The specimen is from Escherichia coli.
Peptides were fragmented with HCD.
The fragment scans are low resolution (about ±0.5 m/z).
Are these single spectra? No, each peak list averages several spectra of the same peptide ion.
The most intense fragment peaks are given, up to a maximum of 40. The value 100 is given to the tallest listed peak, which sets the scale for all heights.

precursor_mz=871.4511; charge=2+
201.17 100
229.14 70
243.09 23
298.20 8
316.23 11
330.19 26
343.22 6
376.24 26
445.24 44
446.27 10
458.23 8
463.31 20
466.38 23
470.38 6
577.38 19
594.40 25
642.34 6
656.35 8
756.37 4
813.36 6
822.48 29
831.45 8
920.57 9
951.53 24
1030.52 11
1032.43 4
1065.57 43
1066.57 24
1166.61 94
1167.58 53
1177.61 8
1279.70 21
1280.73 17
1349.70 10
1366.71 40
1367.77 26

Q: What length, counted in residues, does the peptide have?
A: The peptide has 15 residues.

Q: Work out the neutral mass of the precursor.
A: By the relation M = (m/z − 1.00728) × 2, M is 1740.888 Da.

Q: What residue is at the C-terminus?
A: The residue is lysine (K).

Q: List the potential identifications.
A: DIFSLTNEEVQEL(+6.02)AK [near certain, 99%]

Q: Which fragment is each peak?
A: y4 466.38; y5 594.40; y7 822.48; y8 951.53; y9 1065.57; y10 1166.61; y11 1279.70; y12 1366.71; b2 229.14; b3 376.24; b4 463.31; b8 920.57; y5-17 577.38; y12-17 1349.70; b4-18 445.24; b9-17 1032.43; a2 201.17; b4-18+i 446.27; y9+i 1066.57; y10+i 1167.58; y11+i 1280.73; y12+i 1367.77

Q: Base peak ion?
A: m/z 201.17 corresponds to a2, i.e. the first 2 residues (DI), charge 1+, minus CO.

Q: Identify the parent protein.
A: Phosphoenolpyruvate synthase (ppsA, P23538), residues 290 to 304.

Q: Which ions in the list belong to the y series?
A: y4, y5, y7, y8, y9, y10, y11 and y12.